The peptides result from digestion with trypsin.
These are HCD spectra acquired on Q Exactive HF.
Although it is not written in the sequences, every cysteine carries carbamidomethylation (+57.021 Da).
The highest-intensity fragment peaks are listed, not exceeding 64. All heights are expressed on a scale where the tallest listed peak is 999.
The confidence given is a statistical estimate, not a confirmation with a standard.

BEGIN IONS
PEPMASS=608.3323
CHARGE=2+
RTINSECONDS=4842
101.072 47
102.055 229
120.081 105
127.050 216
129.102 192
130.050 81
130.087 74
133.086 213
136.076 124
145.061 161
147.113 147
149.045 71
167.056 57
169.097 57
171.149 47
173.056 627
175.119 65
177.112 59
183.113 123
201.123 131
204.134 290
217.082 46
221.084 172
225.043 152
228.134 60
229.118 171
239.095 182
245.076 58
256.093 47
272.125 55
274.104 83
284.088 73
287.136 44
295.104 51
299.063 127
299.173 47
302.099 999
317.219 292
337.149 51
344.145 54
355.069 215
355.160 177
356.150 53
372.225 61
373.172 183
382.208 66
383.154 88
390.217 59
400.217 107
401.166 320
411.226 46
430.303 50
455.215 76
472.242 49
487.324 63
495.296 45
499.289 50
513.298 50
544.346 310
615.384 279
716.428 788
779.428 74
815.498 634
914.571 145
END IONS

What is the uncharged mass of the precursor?
1214.650 Da, from (m/z − 1.00728) × 2.

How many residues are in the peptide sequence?
A total of 13 residues.

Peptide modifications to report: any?
None to report.

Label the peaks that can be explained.
147.113 y(1) | 204.134 y(2) | 317.219 y(3) | 430.303 y(4) | 487.324 y(5) | 544.346 y(6) | 615.384 y(7) | 716.428 y(8) | 815.498 y(9) | 914.571 y(10) | 173.056 b(2) | 302.099 b(3) | 401.166 b(4) | 129.102 y(1)-H2O | 130.087 y(1)-NH3 | 284.088 b(3)-H2O | 383.154 b(4)-H2O | 145.061 a(2) | 274.104 a(3) | 373.172 a(4) | 183.113 int(VT-H2O) | 201.123 int(VT) | 217.082 int(DE-CO) | 228.134 int(GGI) | 229.118 int(EV) | 245.076 int(DE) | 287.136 int(TAGG) | 299.173 int(AGGI) | 344.145 int(DEV) | 102.055 immonium E

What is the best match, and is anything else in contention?
GDEVVTAGGILGK (0.99)